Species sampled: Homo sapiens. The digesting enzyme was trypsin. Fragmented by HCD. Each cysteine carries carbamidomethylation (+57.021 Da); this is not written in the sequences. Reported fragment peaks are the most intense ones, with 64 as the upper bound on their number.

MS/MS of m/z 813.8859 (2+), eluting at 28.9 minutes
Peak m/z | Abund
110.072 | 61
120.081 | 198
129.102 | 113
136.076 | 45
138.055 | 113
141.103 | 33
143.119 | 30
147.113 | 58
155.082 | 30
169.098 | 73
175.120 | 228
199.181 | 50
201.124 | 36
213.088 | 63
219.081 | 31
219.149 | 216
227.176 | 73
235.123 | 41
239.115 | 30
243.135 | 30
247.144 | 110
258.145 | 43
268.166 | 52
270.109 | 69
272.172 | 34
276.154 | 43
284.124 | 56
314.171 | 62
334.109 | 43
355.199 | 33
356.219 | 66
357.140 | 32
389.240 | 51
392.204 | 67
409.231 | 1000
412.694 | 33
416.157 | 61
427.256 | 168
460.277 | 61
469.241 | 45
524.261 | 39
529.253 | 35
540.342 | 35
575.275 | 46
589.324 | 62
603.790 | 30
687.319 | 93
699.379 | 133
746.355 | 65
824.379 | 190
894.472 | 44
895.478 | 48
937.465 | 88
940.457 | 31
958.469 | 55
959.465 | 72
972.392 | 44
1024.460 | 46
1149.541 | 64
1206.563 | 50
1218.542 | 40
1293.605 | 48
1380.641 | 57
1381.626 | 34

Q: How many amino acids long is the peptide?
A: Number of residues: 14.

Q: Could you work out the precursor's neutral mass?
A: Neutral mass = 2 × (m/z − 1.00728) = 1625.757 Da.

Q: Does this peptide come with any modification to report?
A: The answer is no.

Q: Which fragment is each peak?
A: 175.120 -> y1 | 409.231 -> y3 | 524.261 -> y4 | 687.319 -> y5 | 824.379 -> y6 | 937.465 -> y7 | 469.241 -> y7 2+ | 1149.541 -> y9 | 1206.563 -> y10 | 603.790 -> y10 2+ | 1293.605 -> y11 | 1380.641 -> y12 | 247.144 -> b2 | 575.275 -> b6 | 940.457 -> b9 | 1218.542 -> b11 | 392.204 -> y3-NH3 | 219.149 -> a2 | 155.082 -> int(GP) | 213.088 -> int(PD) | 270.109 -> int(GPD) | 357.140 -> int(SGPD) | 416.157 -> int(HYD) | 110.072 -> immonium H | 120.081 -> immonium F | 136.076 -> immonium Y

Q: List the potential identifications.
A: VFSSGPDIHYDPHR
Confidence: 0.99

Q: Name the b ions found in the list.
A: b2, b6, b9 and b11.

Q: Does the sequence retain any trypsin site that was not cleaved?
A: None.